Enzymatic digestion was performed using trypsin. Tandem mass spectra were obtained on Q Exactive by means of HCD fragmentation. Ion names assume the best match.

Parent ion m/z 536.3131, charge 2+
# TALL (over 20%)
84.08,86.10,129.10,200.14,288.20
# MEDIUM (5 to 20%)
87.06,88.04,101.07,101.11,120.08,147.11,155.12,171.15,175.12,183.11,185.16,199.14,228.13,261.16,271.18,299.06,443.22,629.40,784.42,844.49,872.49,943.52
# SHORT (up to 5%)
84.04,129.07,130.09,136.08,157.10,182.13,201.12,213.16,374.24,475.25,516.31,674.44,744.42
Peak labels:
288.20  y2
84.08  imm. K-NH3
200.14  b2
86.10  imm. L/I
175.12  y1
183.11  b2-NH3
101.07  imm. Q
784.42  b7
943.52  y8
872.49  y7
101.11  a1
88.04  imm. D
629.40  y5
443.22  b4
271.18  y2-NH3
516.31  y4
744.42  y6
182.13  b2-H2O
84.04  imm. Q-NH3
Candidate: KAQDILDIR (firm, 99%)
Mods: none
Molecular formula: C46H82N14O15
Theoretical neutral mass: 1070.6084 Da
Mass error: +3.0 ppm
Matched intensity: 66%
Backbone bonds with an ion: 7 of 8
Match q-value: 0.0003
Stretches of unproven order: L6-D7